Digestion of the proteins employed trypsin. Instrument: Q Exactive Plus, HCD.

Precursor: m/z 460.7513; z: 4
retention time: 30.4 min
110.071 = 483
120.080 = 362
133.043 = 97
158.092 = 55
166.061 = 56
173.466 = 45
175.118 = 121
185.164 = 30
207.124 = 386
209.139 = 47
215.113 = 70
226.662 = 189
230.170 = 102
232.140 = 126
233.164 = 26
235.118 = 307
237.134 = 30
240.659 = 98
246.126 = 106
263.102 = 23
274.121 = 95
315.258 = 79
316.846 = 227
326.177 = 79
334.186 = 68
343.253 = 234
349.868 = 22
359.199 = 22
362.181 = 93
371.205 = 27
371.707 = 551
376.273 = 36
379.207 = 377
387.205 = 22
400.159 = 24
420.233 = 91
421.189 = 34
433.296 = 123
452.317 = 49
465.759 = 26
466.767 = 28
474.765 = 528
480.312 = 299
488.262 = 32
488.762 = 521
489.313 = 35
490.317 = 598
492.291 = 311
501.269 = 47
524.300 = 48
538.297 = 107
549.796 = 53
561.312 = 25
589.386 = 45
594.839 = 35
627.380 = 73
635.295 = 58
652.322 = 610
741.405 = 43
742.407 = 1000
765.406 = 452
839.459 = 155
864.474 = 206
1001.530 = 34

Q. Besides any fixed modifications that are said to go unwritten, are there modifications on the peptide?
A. Yes, namely a TMT 6/10/11-plex tag on the N-terminus and carbamidomethylation on C9.

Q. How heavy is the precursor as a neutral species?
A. 1838.976 Da = 4 × (m/z − 1.00728).

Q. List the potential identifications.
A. [TMT6plex]-LHFDPHVLC[Carbamidomethyl]LFGR 0.99

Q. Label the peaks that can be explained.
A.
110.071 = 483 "immonium H"
120.080 = 362 "immonium F"
133.043 = 97 "immonium C(cam)"
158.092 = 55 "y1-NH3"
166.061 = 56 "?"
173.466 = 45 "?"
175.118 = 121 "y1"
185.164 = 30 "?"
207.124 = 386 "PH-CO internal"
209.139 = 47 "HV-CO internal"
215.113 = 70 "y2-NH3"
226.662 = 189 "?"
230.170 = 102 "tag ion"
232.140 = 126 "y2"
233.164 = 26 "?"
235.118 = 307 "PH internal"
237.134 = 30 "HV internal"
240.659 = 98 "b2++"
246.126 = 106 "LC[Carbamidomethyl]-CO internal"
263.102 = 23 "FD internal"
274.121 = 95 "LC[Carbamidomethyl] internal"
315.258 = 79 "a1"
316.846 = 227 "?"
326.177 = 79 "b6+++"
334.186 = 68 "PHV internal"
343.253 = 234 "b1"
349.868 = 22 "?"
359.199 = 22 "b7+++"
362.181 = 93 "y3-NH3"
371.205 = 27 "?"
371.707 = 551 "b4++"
376.273 = 36 "?"
379.207 = 377 "y3"
387.205 = 22 "LC[Carbamidomethyl]L internal"
400.159 = 24 "HFD internal"
420.233 = 91 "b5++"
421.189 = 34 "C[Carbamidomethyl]LF internal"
433.296 = 123 "?"
452.317 = 49 "a2"
465.759 = 26 "?"
466.767 = 28 "?"
474.765 = 528 "?"
480.312 = 299 "b2"
488.262 = 32 "?"
488.762 = 521 "b6++"
489.313 = 35 "?"
490.317 = 598 "?"
492.291 = 311 "y4"
501.269 = 47 "y8++"
524.300 = 48 "?"
538.297 = 107 "b7++"
549.796 = 53 "y9++"
561.312 = 25 "?"
589.386 = 45 "?"
594.839 = 35 "b8++"
627.380 = 73 "b3"
635.295 = 58 "y5-NH3"
652.322 = 610 "y5"
741.405 = 43 "?"
742.407 = 1000 "b4"
765.406 = 452 "y6"
839.459 = 155 "b5"
864.474 = 206 "y7"
1001.530 = 34 "y8"

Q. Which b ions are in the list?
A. b1, b2, b3, b4, b5, b6, b7 and b8.

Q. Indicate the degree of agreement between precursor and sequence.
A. Calculated m/z: 460.7527; error: -3.0 ppm.

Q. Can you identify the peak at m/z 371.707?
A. The annotation at m/z 371.707 is b4++, which stands for the first 4 residues (LHFD), charge 2+.